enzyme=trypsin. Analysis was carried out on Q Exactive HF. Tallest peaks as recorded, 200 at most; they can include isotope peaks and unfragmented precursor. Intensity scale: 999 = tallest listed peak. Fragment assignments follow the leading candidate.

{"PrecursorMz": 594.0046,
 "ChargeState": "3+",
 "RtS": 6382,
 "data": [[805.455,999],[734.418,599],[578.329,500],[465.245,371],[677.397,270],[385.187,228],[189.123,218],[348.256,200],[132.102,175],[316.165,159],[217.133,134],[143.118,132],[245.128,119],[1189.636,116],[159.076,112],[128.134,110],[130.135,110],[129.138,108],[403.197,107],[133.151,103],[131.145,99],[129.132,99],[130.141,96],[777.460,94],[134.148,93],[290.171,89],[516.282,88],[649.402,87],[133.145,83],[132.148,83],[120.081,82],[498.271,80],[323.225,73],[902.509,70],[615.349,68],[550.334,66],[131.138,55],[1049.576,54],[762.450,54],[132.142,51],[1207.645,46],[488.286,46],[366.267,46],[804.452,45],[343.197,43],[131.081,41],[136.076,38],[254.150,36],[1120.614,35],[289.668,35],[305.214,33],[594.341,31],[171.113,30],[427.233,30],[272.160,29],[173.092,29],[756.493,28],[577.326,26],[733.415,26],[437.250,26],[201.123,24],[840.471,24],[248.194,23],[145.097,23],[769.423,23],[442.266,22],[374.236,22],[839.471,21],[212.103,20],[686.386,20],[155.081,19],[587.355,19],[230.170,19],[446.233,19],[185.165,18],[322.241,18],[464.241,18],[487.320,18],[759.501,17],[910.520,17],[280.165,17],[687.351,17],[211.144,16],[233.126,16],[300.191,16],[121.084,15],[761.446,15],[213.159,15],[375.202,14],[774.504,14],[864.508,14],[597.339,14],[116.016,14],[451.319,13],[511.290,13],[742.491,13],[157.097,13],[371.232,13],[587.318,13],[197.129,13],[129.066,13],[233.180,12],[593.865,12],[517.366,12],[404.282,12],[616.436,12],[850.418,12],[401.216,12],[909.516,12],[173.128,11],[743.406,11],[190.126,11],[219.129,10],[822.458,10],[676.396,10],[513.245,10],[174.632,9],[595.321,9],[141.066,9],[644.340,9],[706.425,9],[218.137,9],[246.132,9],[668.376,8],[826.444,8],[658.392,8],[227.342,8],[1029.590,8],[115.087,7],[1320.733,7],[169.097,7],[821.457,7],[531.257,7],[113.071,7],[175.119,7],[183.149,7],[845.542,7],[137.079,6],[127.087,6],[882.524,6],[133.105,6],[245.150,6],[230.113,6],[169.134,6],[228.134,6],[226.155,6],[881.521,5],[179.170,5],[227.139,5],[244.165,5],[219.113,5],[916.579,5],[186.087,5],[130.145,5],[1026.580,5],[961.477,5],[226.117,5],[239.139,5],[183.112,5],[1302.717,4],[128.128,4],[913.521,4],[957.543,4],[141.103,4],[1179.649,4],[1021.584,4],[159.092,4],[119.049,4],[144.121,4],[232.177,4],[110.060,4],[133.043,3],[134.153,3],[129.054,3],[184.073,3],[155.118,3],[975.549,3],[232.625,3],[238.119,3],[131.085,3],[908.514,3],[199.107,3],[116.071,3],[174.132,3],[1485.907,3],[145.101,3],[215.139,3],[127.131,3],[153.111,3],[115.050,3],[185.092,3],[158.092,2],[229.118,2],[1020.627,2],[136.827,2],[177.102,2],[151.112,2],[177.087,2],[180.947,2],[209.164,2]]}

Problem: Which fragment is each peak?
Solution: [(189.123, "y(2)"), (290.171, "y(3)"), (975.549, "y(10)"), (465.245, "b(1)"), (578.329, "b(2)"), (677.397, "b(3)"), (734.418, "b(4)"), (805.455, "b(5)"), (902.509, "b(6)"), (1049.576, "b(7)"), (1120.614, "b(8)"), (1207.645, "b(9)"), (1320.733, "b(10)"), (171.113, "y(2)-18"), (272.160, "y(3)-18"), (343.197, "y(4)-18"), (442.266, "y(5)-18"), (957.543, "y(10)-18"), (1189.636, "b(9)-18"), (1302.717, "b(10)-18"), (437.250, "a(1)"), (550.334, "a(2)"), (649.402, "a(3)"), (706.425, "a(4)"), (777.460, "a(5)"), (1021.584, "a(7)"), (1179.649, "a(9)"), (129.066, "internal-GA"), (131.081, "internal-AS-28"), (141.066, "internal-AS-18"), (141.103, "internal-AP-28"), (145.097, "internal-AT-28"), (155.081, "internal-AT-18"), (157.097, "internal-VG"), (159.076, "internal-AS"), (169.097, "internal-AP"), (173.092, "internal-AT"), (173.128, "internal-SL-28"), (183.112, "internal-SL-18"), (185.165, "internal-LV-28"), (201.123, "internal-SL"), (212.103, "internal-ATG-18"), (213.159, "internal-LV"), (217.133, "internal-PF-28"), (219.113, "internal-FA"), (226.117, "internal-GAP"), (228.134, "internal-VGA"), (230.113, "internal-ATG"), (245.128, "internal-PF"), (300.191, "internal-SLV"), (316.165, "internal-APF"), (371.232, "internal-ASLV"), (403.197, "internal-PFAS"), (516.282, "internal-PFASL"), (615.349, "internal-PFASLV"), (120.081, "F immonium"), (133.043, "C(cam) immonium"), (305.214, "tag ion"), (127.131, "reporter"), (128.128, "reporter"), (128.134, "reporter"), (129.132, "reporter"), (129.138, "reporter"), (130.135, "reporter"), (130.141, "reporter"), (130.145, "reporter"), (131.138, "reporter"), (131.145, "reporter"), (132.142, "reporter"), (132.148, "reporter"), (133.145, "reporter"), (133.151, "reporter"), (134.148, "reporter"), (134.153, "reporter"), (121.084, "F immonium M+1"), (174.132, "internal-SL-28 M+1"), (190.126, "y(2) M+1"), (218.137, "internal-PF-28 M+1"), (246.132, "internal-PF M+1")]

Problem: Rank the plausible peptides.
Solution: (tmtpro)-C(cam)LVGAPFASLVATGL (confidence 99%)

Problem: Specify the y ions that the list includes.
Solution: y2, y3 and y10.

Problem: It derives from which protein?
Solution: Myelin proteolipid protein (Plp1, P60203), residues 10 to 24; the same sequence is also encoded elsewhere (other genes: 1).